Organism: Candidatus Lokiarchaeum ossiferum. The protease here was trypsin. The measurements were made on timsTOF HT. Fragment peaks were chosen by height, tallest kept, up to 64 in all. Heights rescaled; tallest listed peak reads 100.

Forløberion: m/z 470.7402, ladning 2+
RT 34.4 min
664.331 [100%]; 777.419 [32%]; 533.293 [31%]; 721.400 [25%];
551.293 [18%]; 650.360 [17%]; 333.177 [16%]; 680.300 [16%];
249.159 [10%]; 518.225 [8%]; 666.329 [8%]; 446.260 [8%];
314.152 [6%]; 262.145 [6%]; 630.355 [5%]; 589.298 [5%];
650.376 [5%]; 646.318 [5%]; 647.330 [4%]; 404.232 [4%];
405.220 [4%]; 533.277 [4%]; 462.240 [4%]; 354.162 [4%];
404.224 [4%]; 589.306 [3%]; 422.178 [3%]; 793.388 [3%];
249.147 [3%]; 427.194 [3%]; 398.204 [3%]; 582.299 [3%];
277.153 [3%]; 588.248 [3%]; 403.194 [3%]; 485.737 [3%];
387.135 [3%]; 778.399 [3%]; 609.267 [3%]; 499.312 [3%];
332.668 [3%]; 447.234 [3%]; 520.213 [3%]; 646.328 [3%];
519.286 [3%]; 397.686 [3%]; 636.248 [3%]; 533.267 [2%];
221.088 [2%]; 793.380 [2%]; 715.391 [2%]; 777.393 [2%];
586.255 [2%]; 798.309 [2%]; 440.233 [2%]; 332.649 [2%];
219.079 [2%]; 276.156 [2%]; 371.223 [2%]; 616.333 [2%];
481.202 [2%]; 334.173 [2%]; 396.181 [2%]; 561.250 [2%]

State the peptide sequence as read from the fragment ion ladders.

Neutral mass 939.466 Da (precursor m/z 470.7402, 2+).

y ions: C-terminus first, starting mass water plus a proton (19.018):
y ion 333.177: +314.159 = maybe K + W; order not shown
y ion 446.260: +113.083 = L/I
y ion 533.293: +87.033 = S
y ion 664.331: +131.038 = M
y ion 777.419: +113.088 = L/I
The last y ion falls 163.05 short of MH+, which corresponds to Y

Partial sequence: YLMSL<314.159>. L stands for leucine or isoleucine, which have the same mass.

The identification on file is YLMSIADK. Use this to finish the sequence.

The gap of 314.159 is ADK, calculated 314.159.
Calculated mass 939.474 Da; observed 939.466 Da.

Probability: 99%
Marked peaks: 219.08 [int(MS)], 249.16 [a2], 277.15 [b2], 332.67 [y6(2+)], 333.18 [y3], 446.26 [y4], 533.29 [y5], 646.32 [y6-18], 664.33 [y6], 777.42 [y7]